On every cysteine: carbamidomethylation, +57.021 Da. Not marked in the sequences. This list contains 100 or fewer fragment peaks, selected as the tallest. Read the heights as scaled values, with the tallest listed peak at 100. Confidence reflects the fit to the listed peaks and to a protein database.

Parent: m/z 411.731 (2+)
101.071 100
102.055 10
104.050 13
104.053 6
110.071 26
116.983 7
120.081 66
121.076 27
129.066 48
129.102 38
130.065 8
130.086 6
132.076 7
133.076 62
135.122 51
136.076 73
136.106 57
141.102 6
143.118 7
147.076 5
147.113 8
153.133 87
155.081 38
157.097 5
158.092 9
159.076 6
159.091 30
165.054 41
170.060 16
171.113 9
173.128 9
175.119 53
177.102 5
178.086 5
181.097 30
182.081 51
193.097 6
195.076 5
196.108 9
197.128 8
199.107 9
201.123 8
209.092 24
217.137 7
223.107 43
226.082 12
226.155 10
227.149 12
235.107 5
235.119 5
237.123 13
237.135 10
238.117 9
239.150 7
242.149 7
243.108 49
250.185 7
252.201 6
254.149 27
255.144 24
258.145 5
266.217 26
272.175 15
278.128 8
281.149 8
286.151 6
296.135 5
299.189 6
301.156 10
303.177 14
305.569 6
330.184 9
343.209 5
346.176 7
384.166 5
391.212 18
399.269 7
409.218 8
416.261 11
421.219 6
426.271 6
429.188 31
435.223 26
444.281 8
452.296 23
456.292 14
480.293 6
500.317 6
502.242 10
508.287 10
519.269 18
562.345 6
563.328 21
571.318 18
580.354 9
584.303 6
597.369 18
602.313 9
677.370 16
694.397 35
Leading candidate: GANQWIK(+6.02)
Confidence in the match: almost certain
PTMs: a heavy SILAC label on K7; Chemical formula: C31[13C]6H57N11O10; Calculated monoisotopic mass: 821.4491 Da; Intensity explained: 33%; Backbone bonds with an ion: 5 of 6; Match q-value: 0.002; Taxon: Mus musculus
Labelled peaks: {"101.071": "a2", "129.066": "b2", "135.122": "y1-H2O", "136.106": "y1-NH3", "153.133": "y1", "159.091": "imm(W)", "226.082": "b3-NH3", "243.108": "b3", "266.217": "y2", "429.188": "internal-NQW", "452.296": "y3", "562.345": "y4-H2O", "563.328": "y4-NH3", "580.354": "y4", "677.370": "y5-NH3", "694.397": "y5"}

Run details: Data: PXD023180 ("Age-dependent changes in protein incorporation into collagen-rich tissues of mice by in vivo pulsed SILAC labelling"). Sample: Mus musculus. Recorded for this sample: treatment: pulsed SILAC heavy lysine diet. Peptides were produced with trypsin as the protease. Fragmentation | HCD.